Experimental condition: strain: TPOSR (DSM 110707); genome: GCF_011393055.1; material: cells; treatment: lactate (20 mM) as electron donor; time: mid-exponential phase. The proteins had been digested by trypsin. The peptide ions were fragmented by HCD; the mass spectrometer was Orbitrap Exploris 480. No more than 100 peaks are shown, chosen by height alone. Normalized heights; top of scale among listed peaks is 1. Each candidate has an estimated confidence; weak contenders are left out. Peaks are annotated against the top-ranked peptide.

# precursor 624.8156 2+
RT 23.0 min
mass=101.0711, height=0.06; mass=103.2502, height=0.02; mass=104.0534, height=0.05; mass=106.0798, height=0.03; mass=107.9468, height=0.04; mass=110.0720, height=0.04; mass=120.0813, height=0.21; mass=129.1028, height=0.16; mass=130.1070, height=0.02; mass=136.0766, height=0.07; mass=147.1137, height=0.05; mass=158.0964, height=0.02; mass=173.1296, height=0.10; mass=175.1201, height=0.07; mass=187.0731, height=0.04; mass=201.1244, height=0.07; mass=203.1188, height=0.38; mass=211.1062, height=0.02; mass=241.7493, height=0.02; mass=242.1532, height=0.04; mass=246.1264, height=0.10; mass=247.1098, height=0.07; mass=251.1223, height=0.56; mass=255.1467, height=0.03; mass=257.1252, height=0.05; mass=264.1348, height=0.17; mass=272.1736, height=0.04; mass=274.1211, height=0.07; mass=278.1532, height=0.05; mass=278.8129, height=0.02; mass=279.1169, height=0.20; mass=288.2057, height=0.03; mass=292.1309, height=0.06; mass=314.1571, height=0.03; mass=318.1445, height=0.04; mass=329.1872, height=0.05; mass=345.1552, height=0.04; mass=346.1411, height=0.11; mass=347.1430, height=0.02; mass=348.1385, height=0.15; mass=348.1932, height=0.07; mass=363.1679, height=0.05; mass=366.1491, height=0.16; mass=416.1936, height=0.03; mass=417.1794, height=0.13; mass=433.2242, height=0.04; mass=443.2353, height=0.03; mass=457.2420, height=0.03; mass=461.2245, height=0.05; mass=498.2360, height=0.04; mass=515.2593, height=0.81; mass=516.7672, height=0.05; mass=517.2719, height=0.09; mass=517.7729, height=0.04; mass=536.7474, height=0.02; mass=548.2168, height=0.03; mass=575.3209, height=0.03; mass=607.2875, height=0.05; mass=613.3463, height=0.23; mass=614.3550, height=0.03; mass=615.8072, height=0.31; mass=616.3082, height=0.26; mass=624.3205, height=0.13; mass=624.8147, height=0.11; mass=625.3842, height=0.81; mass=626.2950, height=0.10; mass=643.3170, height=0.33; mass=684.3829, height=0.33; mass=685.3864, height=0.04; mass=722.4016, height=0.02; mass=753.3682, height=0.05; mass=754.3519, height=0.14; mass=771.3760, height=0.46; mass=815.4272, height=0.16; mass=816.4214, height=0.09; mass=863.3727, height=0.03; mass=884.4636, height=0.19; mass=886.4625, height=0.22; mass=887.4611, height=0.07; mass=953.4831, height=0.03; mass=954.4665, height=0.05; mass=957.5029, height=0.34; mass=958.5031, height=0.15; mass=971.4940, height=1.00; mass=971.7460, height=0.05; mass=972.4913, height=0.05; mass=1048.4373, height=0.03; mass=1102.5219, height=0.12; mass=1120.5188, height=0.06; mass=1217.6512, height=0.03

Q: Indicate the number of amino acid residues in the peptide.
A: The peptide is 12 residues long.

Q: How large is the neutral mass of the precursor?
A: Using (m/z − 1.00728) × 2, the mass is 1247.617 Da.

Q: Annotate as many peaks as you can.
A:
- 175.1201: y1 +R
- 272.1736: y2 +P
- 443.2353: y4 +NG
- 613.3463: y6 +GL
- 684.3829: y7 +A
- 815.4272: y8 +M
- 886.4625: y9 +A
- 957.5029: y10 +A
- 292.1309: b2 +QY
- 363.1679: b3 +A
- 255.1467: y2-NH3
- 274.1211: b2-H2O
- 345.1552: b3-H2O
- 346.1411: b3-NH3
- 416.1936: b4-H2O
- 417.1794: b4-NH3
- 548.2168: b5-NH3
- 101.0711: a1
- 264.1348: a2
- 615.8072: prec-H2O++
- 624.8147: prec++
- 242.1532: internal-AGL
- 104.0534: immonium M
- 136.0766: immonium Y
- 347.1430: b3-NH3 isotope
- 614.3550: y6 isotope
- 616.3082: prec-H2O++ isotope
- 685.3864: y7 isotope
- 887.4611: y9 isotope
- 958.5031: y10 isotope

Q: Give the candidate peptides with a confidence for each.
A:
1. QYAAMAGLNGPR 99%

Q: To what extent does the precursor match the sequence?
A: With a calculated m/z of 624.8113, the error comes to +6.8 ppm.